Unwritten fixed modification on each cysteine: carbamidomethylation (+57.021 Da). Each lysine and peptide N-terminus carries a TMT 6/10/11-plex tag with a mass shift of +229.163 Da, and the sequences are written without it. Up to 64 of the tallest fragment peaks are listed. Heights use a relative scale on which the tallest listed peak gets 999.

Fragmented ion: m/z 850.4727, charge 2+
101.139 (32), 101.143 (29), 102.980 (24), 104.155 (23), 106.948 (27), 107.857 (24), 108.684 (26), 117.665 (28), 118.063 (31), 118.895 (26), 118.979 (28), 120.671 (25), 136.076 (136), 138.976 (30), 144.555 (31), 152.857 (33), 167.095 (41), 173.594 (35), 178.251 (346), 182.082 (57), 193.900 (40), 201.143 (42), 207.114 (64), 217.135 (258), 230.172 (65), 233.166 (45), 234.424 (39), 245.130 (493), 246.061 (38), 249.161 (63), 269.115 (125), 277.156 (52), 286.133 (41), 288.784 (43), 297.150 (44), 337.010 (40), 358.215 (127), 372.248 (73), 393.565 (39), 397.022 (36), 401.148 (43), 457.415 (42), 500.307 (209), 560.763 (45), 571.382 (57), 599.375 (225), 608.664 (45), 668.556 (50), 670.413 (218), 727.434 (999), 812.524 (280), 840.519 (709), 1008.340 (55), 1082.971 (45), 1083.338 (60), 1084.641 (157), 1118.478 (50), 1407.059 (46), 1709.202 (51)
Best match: AAQVAGIPFIYASY (near certain, 99%)
PTMs: only the fixed ones | Chemical formula: C79[13C]4H123N16[15N]O21 | Error: +7.3 ppm | Explained intensity: 70% | Cleavages seen: 9 of 13 | Protein match: HAD-superfamily hydrolase, subfamily IA, variant 1 (Dhaf_1082, B8FZR8) | Neutral mass: 1698.931 Da
Assigned peaks: 182.082 is y1, 269.115 is y2, 372.248 is b2, 500.307 is b3, 599.375 is b4, 670.413 is b5, 727.434 is b6, 840.519 is b7, 1084.641 is b9, 571.382 is a4, 812.524 is a7, 217.135 is internal-PF-CO, 245.130 is internal-PF, 249.161 is internal-IY-CO, 277.156 is internal-IY, 358.215 is internal-IPF, 136.076 is Y immonium, 230.172 is whole tag

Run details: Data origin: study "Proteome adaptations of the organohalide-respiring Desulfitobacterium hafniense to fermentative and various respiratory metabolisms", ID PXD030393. The sample was taken from Desulfitobacterium hafniense DCB-2. Sample conditions: strain: DCB-2; material: cells; extract: OFF-Gel peptide fraction; fraction: 07. The digesting enzyme was trypsin. Recorded with HCD fragmentation (instrument: Orbitrap Fusion Lumos).